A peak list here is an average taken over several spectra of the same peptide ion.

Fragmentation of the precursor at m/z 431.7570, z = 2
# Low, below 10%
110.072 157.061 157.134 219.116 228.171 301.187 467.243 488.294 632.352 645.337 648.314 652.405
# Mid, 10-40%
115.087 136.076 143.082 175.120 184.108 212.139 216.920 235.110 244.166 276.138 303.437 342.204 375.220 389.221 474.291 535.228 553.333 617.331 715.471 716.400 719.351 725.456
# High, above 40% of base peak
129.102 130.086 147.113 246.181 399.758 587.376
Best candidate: M(ox)KIVEVK 99%
Mods: oxidation on M1 | Explained intensity: 72% | Backbone bonds with an ion: 6 of 6 | Species: Escherichia coli
Annotated peaks: {"147.113": "y1", "246.181": "y2", "375.220": "y3", "474.291": "y4", "587.376": "y5", "715.471": "y6", "276.138": "b2", "389.221": "b3", "488.294": "b4", "617.331": "b5", "716.400": "b6", "129.102": "y1-H2O", "130.086": "y1-NH3", "228.171": "y2-H2O", "212.139": "b2-CH4SO", "553.333": "b5-CH4SO", "652.405": "b6-CH4SO", "399.758": "precursor-CH4SO++", "342.204": "internal IVE"}

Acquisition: Sample organism: Escherichia coli. Acquired with HCD fragmentation.